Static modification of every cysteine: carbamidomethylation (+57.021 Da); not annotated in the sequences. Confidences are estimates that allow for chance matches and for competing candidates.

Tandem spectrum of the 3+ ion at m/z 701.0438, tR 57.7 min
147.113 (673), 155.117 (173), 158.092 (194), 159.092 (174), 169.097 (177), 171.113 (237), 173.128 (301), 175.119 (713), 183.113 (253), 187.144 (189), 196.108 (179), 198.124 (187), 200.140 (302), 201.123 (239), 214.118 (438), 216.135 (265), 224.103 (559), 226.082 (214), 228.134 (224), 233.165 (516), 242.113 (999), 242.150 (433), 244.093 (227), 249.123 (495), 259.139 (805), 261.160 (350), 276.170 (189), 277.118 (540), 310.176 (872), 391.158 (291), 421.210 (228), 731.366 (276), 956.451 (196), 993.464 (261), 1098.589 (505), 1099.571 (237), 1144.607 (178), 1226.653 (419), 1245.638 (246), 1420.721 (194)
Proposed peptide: SK(+43.01)IFENLQNYRLLEYK, probability 40%
Neutral mass: 2100.110 Da
Assignments: 147.11: y1 | 310.18: y2 | 1098.59: y8 | 1226.65: y9 | 259.14: b2 | 421.21: y3-H2O | 242.11: b2-NH3 | 391.16: int(FEN)

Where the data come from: The digest was prepared with trypsin. Fragmentation was done with HCD.